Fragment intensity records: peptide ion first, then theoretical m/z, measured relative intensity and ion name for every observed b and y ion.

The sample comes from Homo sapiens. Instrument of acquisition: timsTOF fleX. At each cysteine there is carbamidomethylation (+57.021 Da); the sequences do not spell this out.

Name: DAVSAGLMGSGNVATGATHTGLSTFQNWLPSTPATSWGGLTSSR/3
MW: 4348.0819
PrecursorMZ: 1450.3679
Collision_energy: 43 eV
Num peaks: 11
902.455 43 y17++
928.434 40 b21++
950.469 51 y9+
959.476 92 y18++
1023.506 100 y19++
1051.517 62 y10+
1060.473 32 b12+
1122.554 91 y11+
1219.607 68 y12+
1445.710 57 y27++
1459.685 32 b17+

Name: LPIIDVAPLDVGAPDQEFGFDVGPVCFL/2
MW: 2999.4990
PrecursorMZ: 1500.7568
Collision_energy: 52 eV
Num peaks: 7
906.439 54 y8+
932.582 69 b9+
1047.609 73 b10+
1053.507 18 y9+
1110.529 100 y10+
1146.677 93 b11+
1257.597 85 y11+

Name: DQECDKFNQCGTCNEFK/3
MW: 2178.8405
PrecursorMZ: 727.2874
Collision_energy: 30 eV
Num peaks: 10
519.203 23 b8++
855.367 41 y7+
904.363 41 y14++
923.356 16 b7+
943.841 44 b15++
968.885 100 y15++
1015.397 40 y8+
1017.375 26 b16++
1037.399 22 b8+
1143.456 13 y9+

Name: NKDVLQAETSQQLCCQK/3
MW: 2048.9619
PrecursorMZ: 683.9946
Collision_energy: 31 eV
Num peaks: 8
698.383 17 b6+
836.375 52 y6+
898.463 71 b8+
952.435 100 b16++
964.434 88 y7+
999.511 45 b9+
1051.466 72 y8+
1152.514 66 y9+

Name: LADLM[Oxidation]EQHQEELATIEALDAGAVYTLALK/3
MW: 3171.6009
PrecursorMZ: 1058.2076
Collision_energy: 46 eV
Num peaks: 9
934.441 100 b16++
935.556 59 y9+
954.435 12 b8+
969.959 77 b17++
1006.593 64 y10+
1026.501 64 b18++
1121.620 44 y11+
1234.704 30 y12+
1307.174 61 y24++